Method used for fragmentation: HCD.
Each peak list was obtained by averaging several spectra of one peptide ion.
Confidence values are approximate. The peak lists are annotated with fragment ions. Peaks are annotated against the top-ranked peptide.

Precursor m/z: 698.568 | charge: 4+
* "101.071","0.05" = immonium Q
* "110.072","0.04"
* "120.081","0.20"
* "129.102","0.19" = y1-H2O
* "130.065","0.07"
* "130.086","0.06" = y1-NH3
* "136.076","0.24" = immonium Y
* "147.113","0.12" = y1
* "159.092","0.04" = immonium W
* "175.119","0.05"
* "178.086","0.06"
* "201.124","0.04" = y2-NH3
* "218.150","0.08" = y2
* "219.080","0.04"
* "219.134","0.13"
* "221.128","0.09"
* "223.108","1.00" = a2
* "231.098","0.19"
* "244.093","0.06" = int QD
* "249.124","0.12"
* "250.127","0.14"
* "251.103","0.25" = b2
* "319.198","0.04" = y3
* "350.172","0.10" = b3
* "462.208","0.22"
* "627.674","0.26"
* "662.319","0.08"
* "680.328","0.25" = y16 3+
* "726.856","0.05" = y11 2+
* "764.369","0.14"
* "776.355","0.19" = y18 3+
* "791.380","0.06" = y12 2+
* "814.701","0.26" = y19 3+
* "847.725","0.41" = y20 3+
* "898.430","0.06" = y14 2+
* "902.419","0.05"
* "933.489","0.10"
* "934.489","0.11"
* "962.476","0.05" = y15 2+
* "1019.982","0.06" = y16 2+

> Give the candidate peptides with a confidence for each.
SYVDC(+57.02)QDKVDELYERQEEWTAK - 99%

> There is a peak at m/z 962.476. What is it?
The annotation at m/z 962.476 is y15 2+, which stands for the last 15 residues (KVDELYERQEEWTAK), charge 2+.

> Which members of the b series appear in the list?
b2 and b3.